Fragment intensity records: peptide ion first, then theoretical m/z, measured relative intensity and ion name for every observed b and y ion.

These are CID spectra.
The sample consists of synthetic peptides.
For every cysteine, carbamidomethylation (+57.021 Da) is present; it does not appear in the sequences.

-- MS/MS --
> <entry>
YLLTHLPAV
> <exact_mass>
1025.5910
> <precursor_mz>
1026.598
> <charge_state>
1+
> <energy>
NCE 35
质荷比	相对强度	归属
536.319	20	y5
628.345	140	b5
637.367	20	y6
741.429	999	b6
838.482	10	b7
909.519	60	b8

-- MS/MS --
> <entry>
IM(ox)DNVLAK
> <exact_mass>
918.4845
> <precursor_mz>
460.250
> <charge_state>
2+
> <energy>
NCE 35
质荷比	相对强度	归属
147.113	40	y1
218.150	90	y2
261.127	100	b2
331.234	90	y3
376.154	50	b3
403.707	110	y7 2+
430.302	20	y4
490.197	10	b4
544.345	90	y5
589.265	60	b5
659.372	999	y6
702.349	50	b6
773.386	40	b7
806.408	360	y7

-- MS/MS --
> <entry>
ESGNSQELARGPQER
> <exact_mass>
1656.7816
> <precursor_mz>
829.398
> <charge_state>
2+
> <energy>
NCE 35
质荷比	相对强度	归属
304.162	20	y2
463.762	100	y8 2+
528.283	30	y9 2+
529.273	100	y4
586.294	400	y5
592.313	20	y10 2+
635.829	70	y11 2+
692.850	30	y12 2+
721.361	140	y13 2+
732.279	20	b7
742.395	30	y6
764.877	999	y14 2+
813.433	40	y7
926.517	90	y8
1055.559	50	y9
1072.502	150	b10
1129.523	40	b11
1354.635	50	b13
1483.677	230	b14

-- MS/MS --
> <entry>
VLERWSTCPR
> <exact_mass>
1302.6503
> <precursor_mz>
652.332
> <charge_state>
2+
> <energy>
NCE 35
质荷比	相对强度	归属
213.160	50	b2
272.172	110	y2
310.645	10	y5 2+
342.202	20	b3
432.202	120	y3
436.735	30	b7 2+
481.735	999	y7 2+
498.303	240	b4
516.750	40	b8 2+
533.250	150	y4
546.256	90	y8 2+
565.277	30	b9 2+
602.798	80	y9 2+
620.282	639	y5
684.383	50	b5
771.415	80	b6
806.361	799	y6
872.462	120	b7
1032.493	390	b8
1129.546	50	b9

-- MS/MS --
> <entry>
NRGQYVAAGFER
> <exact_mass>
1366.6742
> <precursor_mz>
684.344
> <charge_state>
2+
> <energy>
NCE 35
质荷比	相对强度	归属
271.151	182	b2
328.173	61	b3
451.230	61	y3
456.231	91	b4
508.251	242	y4
579.289	272	y5
619.295	242	b5
627.323	91	y11 2+
650.326	605	y6
718.363	272	b6
749.394	394	y7
789.400	333	b7
860.437	394	b8
912.457	424	y8
917.459	333	b9
1040.516	91	y9
1064.527	212	b10
1097.537	999	y10
1193.570	696	b11